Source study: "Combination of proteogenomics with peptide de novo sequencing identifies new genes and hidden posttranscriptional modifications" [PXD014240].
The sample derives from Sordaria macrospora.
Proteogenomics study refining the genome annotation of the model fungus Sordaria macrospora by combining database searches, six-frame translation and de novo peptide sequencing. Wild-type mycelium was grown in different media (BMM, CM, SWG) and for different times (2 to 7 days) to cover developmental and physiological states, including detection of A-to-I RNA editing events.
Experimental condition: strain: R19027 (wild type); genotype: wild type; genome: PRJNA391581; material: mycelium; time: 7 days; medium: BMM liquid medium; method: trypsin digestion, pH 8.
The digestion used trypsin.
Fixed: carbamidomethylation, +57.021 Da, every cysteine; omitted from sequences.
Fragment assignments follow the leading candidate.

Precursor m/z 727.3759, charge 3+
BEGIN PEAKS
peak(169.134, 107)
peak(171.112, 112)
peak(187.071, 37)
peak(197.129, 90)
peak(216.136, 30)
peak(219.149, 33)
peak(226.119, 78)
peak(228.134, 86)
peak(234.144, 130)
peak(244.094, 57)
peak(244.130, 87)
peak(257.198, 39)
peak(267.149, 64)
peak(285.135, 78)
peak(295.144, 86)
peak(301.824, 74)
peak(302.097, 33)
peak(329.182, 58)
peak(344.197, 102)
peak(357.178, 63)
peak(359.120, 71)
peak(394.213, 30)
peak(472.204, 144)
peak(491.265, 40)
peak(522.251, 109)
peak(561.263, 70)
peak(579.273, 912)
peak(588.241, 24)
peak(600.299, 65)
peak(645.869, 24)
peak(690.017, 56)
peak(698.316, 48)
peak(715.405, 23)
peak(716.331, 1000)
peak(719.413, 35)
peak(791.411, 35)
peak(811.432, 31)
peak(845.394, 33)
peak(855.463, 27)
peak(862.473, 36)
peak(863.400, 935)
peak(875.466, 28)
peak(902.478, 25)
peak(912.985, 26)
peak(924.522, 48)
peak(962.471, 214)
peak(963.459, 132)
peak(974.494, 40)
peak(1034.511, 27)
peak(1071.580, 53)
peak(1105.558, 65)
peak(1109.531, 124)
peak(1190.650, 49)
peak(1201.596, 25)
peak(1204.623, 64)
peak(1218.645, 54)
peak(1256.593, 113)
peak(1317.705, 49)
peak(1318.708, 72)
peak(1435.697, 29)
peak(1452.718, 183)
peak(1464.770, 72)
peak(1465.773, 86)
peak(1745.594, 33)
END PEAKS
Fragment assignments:
234.144 y2+ +SK
522.251 y6+
579.273 y7+ +G
716.331 y8+ +H
863.400 y9+ +F
962.471 y10+ +V
1109.531 y11+ +F
1256.593 y12+ +F
1452.718 y14+ +PV
171.112 b2+ +LG
228.134 b3+ +G
357.178 b4+ +E
472.204 b5+ +D
600.299 b6+ +K
924.522 b9+ +KPV
1071.580 b10+ +F
1218.645 b11+ +F
1317.705 b12+ +V
1464.770 b13+ +F
216.136 y2-H2O+
561.263 y7-H2O+
698.316 y8-H2O+
845.394 y9-H2O+
1435.697 y14-NH3+
329.182 a4+
1190.650 a11+
169.134 int PV-CO
187.071 int GE
197.129 int PV
244.094 int GGE
244.130 int DK
257.198 int KK
267.149 int FF-CO
285.135 int FH
295.144 int FF
302.097 int GED
344.197 int PVF
359.120 int GGED
394.213 int VFF
491.265 int PVFF
1318.708 b12+ 13C
1465.773 b13+ 13C
Potential peptides: {"LGGEDKKPVFFVFHGGSGSSK": "99%"}
Mods: none | Formula: C100H150N26O29 | Calculated mass: 2179.1062 Da | Error: -0.2 ppm | Cleavages seen: 14 of 20 | Species: Sordaria macrospora | Neutral mass: 2179.106 Da